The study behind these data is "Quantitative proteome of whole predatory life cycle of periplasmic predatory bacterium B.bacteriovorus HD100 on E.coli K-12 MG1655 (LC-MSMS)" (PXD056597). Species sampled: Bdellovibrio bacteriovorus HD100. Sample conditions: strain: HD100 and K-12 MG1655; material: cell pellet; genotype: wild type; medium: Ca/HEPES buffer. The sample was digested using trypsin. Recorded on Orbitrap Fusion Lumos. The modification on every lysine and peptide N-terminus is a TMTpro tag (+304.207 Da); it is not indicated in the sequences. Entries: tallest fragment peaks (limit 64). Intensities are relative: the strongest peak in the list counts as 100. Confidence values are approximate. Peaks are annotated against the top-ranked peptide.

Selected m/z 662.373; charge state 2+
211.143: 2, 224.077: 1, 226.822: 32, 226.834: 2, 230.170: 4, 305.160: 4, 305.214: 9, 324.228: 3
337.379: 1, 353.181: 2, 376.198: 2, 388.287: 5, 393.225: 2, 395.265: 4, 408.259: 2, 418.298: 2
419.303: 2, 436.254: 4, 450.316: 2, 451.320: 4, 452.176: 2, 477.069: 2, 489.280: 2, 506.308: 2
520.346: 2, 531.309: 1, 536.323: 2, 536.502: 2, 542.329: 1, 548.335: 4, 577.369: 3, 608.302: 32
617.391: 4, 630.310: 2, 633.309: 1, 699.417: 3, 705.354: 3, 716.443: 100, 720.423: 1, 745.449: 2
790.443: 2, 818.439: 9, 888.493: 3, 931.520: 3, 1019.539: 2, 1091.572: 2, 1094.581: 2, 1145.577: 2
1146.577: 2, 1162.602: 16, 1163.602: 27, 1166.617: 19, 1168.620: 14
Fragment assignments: y6+ at 716.443, b3+ at 608.302, b5+ at 818.439, cleaved tag at 305.214, b1+ at 436.254, y2-NH3+ at 305.160, int. PILA at 395.265, b6+ at 931.520, b4+ at 705.354, y8+ at 888.493, y6-NH3+ at 699.417, int. PIL at 324.228, a5+ at 790.443, y3-NH3+ at 376.198, y4-NH3+ at 489.280, int. PI at 211.143, a1+ at 408.259, y3+ at 393.225, y4+ at 506.308, int. PILAF at 542.329
Best hit: MGDPILAFR
How sure: 99%
Share of listed intensity explained: 53%; Backbone bonds with an ion: 5 of 8; Source protein: histidine kinase (Bd0620, Q6MQ63); Organism: Bdellovibrio bacteriovorus; Precursor neutral mass: 1322.731 Da